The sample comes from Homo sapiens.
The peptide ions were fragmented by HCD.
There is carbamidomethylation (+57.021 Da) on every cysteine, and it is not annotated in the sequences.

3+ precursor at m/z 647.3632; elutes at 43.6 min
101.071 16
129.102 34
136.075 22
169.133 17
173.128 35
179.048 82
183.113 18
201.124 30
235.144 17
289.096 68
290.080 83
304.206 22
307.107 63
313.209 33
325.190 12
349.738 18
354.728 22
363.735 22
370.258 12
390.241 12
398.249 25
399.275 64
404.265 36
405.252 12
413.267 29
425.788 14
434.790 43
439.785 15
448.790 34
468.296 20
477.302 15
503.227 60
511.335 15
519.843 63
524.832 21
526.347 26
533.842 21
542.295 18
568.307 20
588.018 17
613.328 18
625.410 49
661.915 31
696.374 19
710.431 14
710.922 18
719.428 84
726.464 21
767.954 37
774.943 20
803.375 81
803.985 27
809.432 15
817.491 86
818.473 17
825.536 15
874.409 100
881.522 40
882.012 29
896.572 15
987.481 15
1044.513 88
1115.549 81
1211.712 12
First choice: RAGIKVTVAGLAGKDPVQC
Estimated confidence: 0.99
Not ruled out: -
Chemical formula: C83H146N26O25S
Theoretical neutral mass: 1939.0673 Da
Source protein: Parkinson disease protein 7 (PARK7, Q99497)
Location: 28-46
Protein's organism: Homo sapiens
Measured neutral mass: 1939.068 Da
Assignments:
101.071 16 immonium Q
129.102 34 ?
136.075 22 ?
169.133 17 ?
173.128 35 VT-28 internal
179.048 82 y1
183.113 18 VT-18 internal
201.124 30 VT internal
235.144 17 ?
289.096 68 y2-18
290.080 83 y2-17
304.206 22 b6-18^2+
307.107 63 y2
313.209 33 b6^2+
325.190 12 ?
349.738 18 ?
354.728 22 b7-18^2+
363.735 22 b7^2+
370.258 12 a4
390.241 12 ?
398.249 25 b4
399.275 64 ?
404.265 36 b8-18^2+
405.252 12 ?
413.267 29 b8^2+
425.788 14 ?
434.790 43 ?
439.785 15 b9-18^2+
448.790 34 b9^2+
468.296 20 b10-18^2+
477.302 15 b10^2+
503.227 60 y4
511.335 15 ?
519.843 63 ?
524.832 21 b11-18^2+
526.347 26 b5
533.842 21 b11^2+
542.295 18 ?
568.307 20 ?
588.018 17 ?
613.328 18 ?
625.410 49 b6
661.915 31 b14^2+
696.374 19 ?
710.431 14 b15-18^2+
710.922 18 b15-17^2+
719.428 84 b15^2+
726.464 21 b7
767.954 37 b16^2+
774.943 20 ?
803.375 81 y7
803.985 27 ?
809.432 15 ?
817.491 86 b17^2+
818.473 17 ?
825.536 15 b8
874.409 100 y8
881.522 40 b18^2+
882.012 29 ?
896.572 15 b9
987.481 15 y9
1044.513 88 y10
1115.549 81 y11
1211.712 12 ?